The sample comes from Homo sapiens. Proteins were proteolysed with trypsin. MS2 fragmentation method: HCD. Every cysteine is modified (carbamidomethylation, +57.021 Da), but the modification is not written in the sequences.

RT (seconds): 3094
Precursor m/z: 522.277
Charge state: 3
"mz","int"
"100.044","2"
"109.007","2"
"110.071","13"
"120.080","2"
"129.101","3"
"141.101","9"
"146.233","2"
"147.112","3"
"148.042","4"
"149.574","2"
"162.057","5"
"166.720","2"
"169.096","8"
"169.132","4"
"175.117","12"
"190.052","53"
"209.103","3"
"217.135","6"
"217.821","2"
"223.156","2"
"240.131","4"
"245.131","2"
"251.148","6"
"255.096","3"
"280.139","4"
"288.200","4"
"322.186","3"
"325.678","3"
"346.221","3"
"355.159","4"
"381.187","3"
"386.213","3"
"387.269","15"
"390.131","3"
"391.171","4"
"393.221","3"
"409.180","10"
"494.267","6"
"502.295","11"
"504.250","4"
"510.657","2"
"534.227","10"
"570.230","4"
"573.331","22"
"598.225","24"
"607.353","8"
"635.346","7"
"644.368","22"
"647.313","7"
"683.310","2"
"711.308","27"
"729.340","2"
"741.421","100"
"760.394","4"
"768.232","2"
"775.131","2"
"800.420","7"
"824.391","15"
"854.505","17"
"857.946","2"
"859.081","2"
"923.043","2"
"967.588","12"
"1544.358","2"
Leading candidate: (ac)-M(ox)EAAHLLPAADVLR [0.99]
Elemental formula: C68H113N19O21S | Calculated mass: 1563.8079 Da | Share of listed intensity explained: 82% | From protein: Sarcoplasmic/endoplasmic reticulum calcium ATPase 3 (ATP2A3, Q93084) | Protein positions: 1-14
Ions assigned:
741.421	y7
190.052	b1
711.308	b6
598.225	b5
573.331	y5
644.368	y6
854.505	y8
387.269	y3
824.391	b7
110.071	imm. H
967.588	y9
175.117	y1
502.295	y4
534.227	b5-CH4SO
409.180	internal EAAH
141.101	internal PA-CO
169.096	internal PA
647.313	b6-CH4SO
251.148	internal HL
162.057	a1
280.139	internal AAH
288.200	y2
760.394	b7-CH4SO
570.230	a5
240.131	internal PAA
355.159	internal PAAD
255.096	b2-CH4SO
390.131	b3
322.186	internal AHL
393.221	internal AAHL
209.103	internal AH
683.310	a6
223.156	internal HL-CO